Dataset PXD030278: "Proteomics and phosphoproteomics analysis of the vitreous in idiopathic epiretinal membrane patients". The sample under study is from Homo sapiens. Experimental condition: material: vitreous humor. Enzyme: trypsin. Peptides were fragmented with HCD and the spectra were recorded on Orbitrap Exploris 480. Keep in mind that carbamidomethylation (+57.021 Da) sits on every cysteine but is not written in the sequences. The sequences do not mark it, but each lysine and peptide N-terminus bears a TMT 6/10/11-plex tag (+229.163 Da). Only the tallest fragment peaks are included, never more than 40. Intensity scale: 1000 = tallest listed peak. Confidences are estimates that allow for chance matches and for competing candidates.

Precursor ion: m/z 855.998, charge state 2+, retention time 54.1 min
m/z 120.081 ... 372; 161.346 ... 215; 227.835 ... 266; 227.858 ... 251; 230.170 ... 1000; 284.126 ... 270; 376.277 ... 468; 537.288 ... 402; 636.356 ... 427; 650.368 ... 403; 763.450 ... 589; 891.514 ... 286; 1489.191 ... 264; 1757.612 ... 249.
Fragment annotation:
230.170,tag ion
376.277,y_1+
537.288,b_3+
636.356,y_3+
650.368,b_4+
763.450,b_5+
891.514,b_6+
Interpretation: GYSILQAIMEK
Assignment confidence: 0.99
Chemical formula: C72[13C]8H133N15[15N]2O21S; Calculated monoisotopic mass: 1709.9792 Da; Bond coverage: 6 of 10; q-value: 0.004; Source protein: Glutamate receptor 4 (GRIA4, P48058); Position in protein: 163-173; Residues the ladder does not order: G1-S3, A7-I8, M9-E10